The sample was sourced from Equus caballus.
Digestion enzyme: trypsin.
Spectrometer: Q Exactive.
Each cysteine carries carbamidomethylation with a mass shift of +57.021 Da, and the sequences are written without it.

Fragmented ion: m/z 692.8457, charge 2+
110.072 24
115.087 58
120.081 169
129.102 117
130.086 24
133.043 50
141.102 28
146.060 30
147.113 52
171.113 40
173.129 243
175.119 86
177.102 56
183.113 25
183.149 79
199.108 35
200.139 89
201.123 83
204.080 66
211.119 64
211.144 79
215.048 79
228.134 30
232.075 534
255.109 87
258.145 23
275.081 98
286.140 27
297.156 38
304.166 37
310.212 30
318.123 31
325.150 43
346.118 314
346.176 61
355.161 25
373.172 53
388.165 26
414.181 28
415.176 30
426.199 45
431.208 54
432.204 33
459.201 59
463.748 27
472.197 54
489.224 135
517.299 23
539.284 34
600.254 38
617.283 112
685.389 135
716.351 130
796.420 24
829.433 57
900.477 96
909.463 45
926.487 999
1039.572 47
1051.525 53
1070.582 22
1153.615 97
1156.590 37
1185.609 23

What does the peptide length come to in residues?
Its length is 12 residues.

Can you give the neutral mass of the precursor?
Applying (m/z − 1.00728) × 2 yields 1383.677 Da.

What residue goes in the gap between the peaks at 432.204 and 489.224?
They sit 57.020 apart, and that matches glycine (G) (residue mass 57.021).

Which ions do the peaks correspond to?
175.119 [y1], 432.204 [y3], 489.224 [y4], 617.283 [y5], 716.351 [y6], 829.433 [y7], 926.487 [y8], 463.748 [y8^2], 1039.572 [y9], 1153.615 [y10], 232.075 [b2], 346.118 [b3], 459.201 [b4], 415.176 [y3-NH3], 472.197 [y4-NH3], 600.254 [y5-NH3], 909.463 [y8-NH3], 204.080 [a2], 318.123 [a3], 431.208 [a4], 183.149 [int LP-CO], 200.139 [int NL-CO], 211.144 [int LP], 228.134 [int NL], 275.081 [int CN], 310.212 [int PIV], 388.165 [int CNL], 133.043 [C(cam) immonium]

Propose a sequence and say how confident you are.
ACNLPIVQGPCR - secure

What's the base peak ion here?
The peak at m/z 926.487 is assigned to y8, which represents the last 8 residues (PIVQGPCR), charge 1+.

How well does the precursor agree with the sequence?
The error is +1.2 ppm relative to the theoretical m/z of 692.8448.